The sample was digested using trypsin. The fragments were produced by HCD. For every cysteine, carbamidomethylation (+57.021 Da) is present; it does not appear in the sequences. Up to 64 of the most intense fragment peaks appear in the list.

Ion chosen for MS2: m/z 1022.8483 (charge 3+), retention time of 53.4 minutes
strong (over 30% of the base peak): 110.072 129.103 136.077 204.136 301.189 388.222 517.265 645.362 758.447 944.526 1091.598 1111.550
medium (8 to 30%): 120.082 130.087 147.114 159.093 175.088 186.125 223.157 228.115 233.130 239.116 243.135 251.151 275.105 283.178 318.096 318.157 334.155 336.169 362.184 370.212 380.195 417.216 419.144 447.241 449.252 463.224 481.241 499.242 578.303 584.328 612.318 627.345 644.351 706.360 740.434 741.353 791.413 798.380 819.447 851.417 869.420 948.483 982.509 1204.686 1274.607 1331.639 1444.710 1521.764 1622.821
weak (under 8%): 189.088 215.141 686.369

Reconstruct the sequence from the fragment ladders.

The neutral mass is 3065.523 Da for the 3+ precursor at m/z 1022.8483.

y ions, from the C-terminus, starting at water plus a proton (19.018):
y1 147.114: +128.096 = K
y2 204.136: +57.022 = G
y3 301.189: +97.053 = P
y4 388.222: +87.033 = S
y5 517.265: +129.043 = E
y6 645.362: +128.097 = K
y7 758.447: +113.085 = L/I
y8 944.526: +186.079 = W
y9 1091.598: +147.072 = F
y10 1204.686: +113.088 = L/I
y? 1521.764: +317.078 = an unassigned stretch
y? 1622.821: +101.057 = T
End of the y ladder to MH+: 1443.71 = an unassigned stretch

b ladder from the N-terminus, baseline proton = 1.007:
b? 612.318: +611.311 = an unassigned stretch
b? 741.353: +129.035 = E
b? 798.380: +57.027 = G
b? 869.420: +71.040 = A
b? 982.509: +113.089 = L/I
b? 1111.550: +129.041 = E
b? 1274.607: +163.057 = Y
b? 1331.639: +57.032 = G
b? 1444.710: +113.071 = L/I

Reading, N- to C-terminus: [gap 611.311]EGALEYGLT[gap 317.078]LFWLKESPGK (unresolved stretches are given as masses). I and L are not distinguished.

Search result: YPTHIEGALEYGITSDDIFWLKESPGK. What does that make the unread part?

The gap of 611.311 is YPTHI, calculated 611.307.
The gap of 317.078 is SDD, calculated 317.086.
Total: 3065.502 Da calculated, 3065.523 Da from the precursor.

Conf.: 99%
Fragment annotation: 147.114 = y1+; 204.136 = y2+; 301.189 = y3+; 388.222 = y4+; 517.265 = y5+; 645.362 = y6+; 758.447 = y7+; 944.526 = y8+; 1091.598 = y9+; 1204.686 = y10+; 1521.764 = y13+; 1622.821 = y14+; 612.318 = b5+; 741.353 = b6+; 798.380 = b7+; 869.420 = b8+; 982.509 = b9+; 1111.550 = b10+; 1274.607 = b11+; 1331.639 = b12+; 1444.710 = b13+; 129.103 = y1-H2O+; 130.087 = y1-NH3+; 186.125 = y2-H2O+; 283.178 = y3-H2O+; 370.212 = y4-H2O+; 627.345 = y6-H2O+; 740.434 = y7-H2O+; 362.184 = b6-H2O++; 851.417 = b8-H2O+; 233.130 = a2+; 189.088 = int TS; 215.141 = int IT; 223.157 = int HI-CO; 239.116 = int TH; 243.135 = int IE; 251.151 = int HI; 318.096 = int SDD; 318.157 = int PTH-H2O; 334.155 = int FW; 336.169 = int PTH; 380.195 = int HIE; 419.144 = int TSDD; 447.241 = int IFW; 449.252 = int PTHI; 463.224 = int LEYG; 481.241 = int THIE; 110.072 = imm. H; 120.082 = imm. F; 136.077 = imm. Y; 159.093 = imm. W